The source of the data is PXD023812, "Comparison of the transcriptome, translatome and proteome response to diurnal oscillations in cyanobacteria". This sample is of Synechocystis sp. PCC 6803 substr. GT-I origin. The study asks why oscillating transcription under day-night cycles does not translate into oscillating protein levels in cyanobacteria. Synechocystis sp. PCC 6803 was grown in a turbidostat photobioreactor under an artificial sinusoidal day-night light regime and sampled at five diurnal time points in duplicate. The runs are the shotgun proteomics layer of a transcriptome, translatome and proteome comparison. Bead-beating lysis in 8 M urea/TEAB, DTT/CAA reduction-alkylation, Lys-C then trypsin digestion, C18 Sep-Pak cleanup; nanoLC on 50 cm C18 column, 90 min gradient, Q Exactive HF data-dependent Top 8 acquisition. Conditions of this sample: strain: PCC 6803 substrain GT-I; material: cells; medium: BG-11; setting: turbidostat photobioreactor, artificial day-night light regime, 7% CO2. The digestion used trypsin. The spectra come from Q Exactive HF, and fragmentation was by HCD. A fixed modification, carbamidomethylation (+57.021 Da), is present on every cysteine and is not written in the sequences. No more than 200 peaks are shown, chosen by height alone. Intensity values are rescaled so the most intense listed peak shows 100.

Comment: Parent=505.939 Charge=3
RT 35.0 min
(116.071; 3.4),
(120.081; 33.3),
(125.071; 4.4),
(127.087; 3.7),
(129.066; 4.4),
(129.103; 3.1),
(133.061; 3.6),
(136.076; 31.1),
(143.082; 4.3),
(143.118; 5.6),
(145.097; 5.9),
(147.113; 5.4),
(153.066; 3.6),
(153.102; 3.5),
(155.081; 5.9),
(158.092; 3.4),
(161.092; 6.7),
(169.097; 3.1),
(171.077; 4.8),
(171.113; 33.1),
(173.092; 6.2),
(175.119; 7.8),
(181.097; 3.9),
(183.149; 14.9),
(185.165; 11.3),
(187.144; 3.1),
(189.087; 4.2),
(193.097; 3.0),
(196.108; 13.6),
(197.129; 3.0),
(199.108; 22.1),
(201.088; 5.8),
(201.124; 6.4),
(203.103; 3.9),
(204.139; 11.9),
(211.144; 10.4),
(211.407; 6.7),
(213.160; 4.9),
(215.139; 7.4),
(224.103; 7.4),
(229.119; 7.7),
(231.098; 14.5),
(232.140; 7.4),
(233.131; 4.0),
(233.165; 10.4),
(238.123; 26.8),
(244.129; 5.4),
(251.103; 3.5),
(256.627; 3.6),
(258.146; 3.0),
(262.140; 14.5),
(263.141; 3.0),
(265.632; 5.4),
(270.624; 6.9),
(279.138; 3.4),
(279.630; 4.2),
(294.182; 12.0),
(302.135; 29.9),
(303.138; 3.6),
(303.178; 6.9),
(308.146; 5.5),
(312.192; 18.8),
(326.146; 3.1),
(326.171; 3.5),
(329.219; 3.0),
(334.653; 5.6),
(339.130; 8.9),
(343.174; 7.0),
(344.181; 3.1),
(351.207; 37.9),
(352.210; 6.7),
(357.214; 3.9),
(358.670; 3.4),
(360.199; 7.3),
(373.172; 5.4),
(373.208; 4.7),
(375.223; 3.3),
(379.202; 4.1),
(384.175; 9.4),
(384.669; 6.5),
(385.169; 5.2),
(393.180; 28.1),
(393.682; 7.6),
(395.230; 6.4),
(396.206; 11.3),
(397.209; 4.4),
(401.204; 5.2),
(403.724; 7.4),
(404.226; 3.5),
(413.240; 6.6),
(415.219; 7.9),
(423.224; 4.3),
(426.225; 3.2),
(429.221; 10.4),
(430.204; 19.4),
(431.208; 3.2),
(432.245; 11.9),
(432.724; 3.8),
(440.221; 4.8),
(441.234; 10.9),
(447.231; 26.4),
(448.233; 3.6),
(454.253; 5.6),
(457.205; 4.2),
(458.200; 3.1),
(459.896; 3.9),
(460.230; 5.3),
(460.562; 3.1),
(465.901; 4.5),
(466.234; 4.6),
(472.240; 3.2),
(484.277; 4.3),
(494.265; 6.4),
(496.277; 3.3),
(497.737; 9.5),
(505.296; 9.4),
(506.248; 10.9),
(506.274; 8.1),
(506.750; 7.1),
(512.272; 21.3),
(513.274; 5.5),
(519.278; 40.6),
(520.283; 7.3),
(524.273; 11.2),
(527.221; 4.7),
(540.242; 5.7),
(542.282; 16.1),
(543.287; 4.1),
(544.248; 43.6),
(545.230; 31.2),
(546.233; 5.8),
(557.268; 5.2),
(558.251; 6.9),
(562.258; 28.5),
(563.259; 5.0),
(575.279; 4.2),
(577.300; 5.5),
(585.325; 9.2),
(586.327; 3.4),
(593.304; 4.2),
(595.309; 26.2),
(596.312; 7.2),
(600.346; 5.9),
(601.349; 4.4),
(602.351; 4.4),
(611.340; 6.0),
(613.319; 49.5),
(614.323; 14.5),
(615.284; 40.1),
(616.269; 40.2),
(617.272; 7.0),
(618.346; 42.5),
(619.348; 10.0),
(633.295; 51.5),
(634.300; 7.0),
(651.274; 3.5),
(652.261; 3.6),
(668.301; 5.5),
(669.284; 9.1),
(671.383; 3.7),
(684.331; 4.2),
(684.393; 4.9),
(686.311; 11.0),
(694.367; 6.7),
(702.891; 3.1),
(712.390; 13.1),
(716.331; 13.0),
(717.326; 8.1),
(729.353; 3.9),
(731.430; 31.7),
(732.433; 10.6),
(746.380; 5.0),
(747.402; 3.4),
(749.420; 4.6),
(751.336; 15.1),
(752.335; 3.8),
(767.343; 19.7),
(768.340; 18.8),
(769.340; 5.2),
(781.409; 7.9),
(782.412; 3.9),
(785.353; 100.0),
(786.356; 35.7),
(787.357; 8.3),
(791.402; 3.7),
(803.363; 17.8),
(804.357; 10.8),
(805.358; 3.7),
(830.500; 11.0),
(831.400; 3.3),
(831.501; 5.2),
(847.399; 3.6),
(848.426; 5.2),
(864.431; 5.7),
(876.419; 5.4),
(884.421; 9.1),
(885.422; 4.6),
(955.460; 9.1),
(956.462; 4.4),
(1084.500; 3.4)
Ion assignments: 147.113 -> y1 +K; 262.140 -> y2 +D; 375.223 -> y3 +I; 432.245 -> y4 +G; 519.278 -> y5 +S; 618.346 -> y6 +V; 731.430 -> y7 +I; 830.500 -> y8 +V; 229.119 -> b2 +VE; 457.205 -> b4 +NN; 558.251 -> b5 +T; 686.311 -> b6 +Q; 129.103 -> y1-H2O; 244.129 -> y2-H2O; 357.214 -> y3-H2O; 415.219 -> y4-NH3; 540.242 -> b5-H2O; 668.301 -> b6-H2O; 669.284 -> b6-NH3; 201.124 -> a2; 263.141 -> y2 isotope; 520.283 -> y5 isotope; 619.348 -> y6 isotope; 732.433 -> y7 isotope; 831.501 -> y8 isotope
Shortlist:
#1 VENNTQVIVSGIDK: 99%
Modified residues: none | Formula: C64H110N18O24 | Share of listed intensity explained: 14% | Backbone bonds with an ion: 11 of 13 | From protein: Large ribosomal subunit protein uL6 (rplF, P73306) | Taxon: Synechocystis sp. | Observed mass: 1514.795 Da | Order not fixed by the main ion series: V1-E2